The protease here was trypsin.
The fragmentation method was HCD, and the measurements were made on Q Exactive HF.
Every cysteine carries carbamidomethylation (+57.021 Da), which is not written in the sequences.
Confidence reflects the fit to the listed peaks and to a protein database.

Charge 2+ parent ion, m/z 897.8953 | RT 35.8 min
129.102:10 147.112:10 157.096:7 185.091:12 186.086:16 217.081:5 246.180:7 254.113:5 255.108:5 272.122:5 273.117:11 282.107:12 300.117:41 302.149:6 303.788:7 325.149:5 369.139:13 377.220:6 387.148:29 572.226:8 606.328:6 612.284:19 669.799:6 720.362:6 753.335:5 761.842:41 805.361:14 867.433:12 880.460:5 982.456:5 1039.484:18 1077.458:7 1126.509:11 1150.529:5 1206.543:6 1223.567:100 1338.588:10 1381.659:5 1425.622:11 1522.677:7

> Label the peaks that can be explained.
147.112 → y_1 +K
246.180 → y_2 +V
377.220 → y_3 +M
606.328 → y_5 +TQ
720.362 → y_6 +N
867.433 → y_7 +F
982.456 → y_8 +D
1039.484 → y_9 +G
1126.509 → y_10 +S
1223.567 → y_11 +P
612.284 → y_11++
1338.588 → y_12 +D
669.799 → y_12++
1425.622 → y_13 +S
1522.677 → y_14 +P
761.842 → y_14++
805.361 → y_15++ +S
186.086 → b_2 +AN
273.117 → b_3 +S
572.226 → b_6 +PSD
129.102 → y_1-H2O
1206.543 → y_11-NH3
753.335 → y_14-NH3++
255.108 → b_3-H2O
157.096 → SP-CO internal
185.091 → SP internal
254.113 → SPS-H2O internal
272.122 → SPS internal
282.107 → PSD-H2O internal
300.117 → PSD internal
387.148 → SPSD internal

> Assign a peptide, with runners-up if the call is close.
ANSPSDPSGDFNTQMVK (very strong, 99%)